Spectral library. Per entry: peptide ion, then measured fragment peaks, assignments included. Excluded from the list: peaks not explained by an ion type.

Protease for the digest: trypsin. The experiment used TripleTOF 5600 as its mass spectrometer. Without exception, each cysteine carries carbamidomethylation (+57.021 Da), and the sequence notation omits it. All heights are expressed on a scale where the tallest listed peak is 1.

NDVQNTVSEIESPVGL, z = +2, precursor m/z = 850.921
(230.077, 0.076) (b2)
(284.161, 0.156) (internal-SPV)
(329.151, 0.230) (b3)
(385.247, 1.000) (y4)
(439.186, 0.106) (b4-H2O)
(457.204, 0.190) (b4)
(472.279, 0.842) (y5)
(571.248, 0.132) (b5)
(583.305, 0.081) (y6-H2O)
(601.322, 0.293) (y6)
(672.294, 0.214) (b6)
(714.405, 0.520) (y7)
(753.357, 0.727) (b7-H2O)
(754.347, 0.127) (b7-NH3)
(771.362, 0.608) (b7)
(841.918, 0.118) (precursor-H2O²⁺)
(842.404, 0.188) (precursor-NH3²⁺)
(843.442, 0.096) (y8)
(858.401, 0.086) (b8)
(912.471, 0.101) (y9-H2O)
(930.477, 0.757) (y9)
(969.429, 0.220) (b9-H2O)
(987.438, 0.338) (b9)
(1029.543, 0.101) (y10)
(1082.514, 0.151) (b10-H2O)
(1100.528, 0.317) (b10)
(1211.564, 0.135) (b11-H2O)
(1229.572, 0.581) (b11)
(1298.582, 0.322) (b12-H2O)
(1316.597, 0.323) (b12)
How sure: 0.99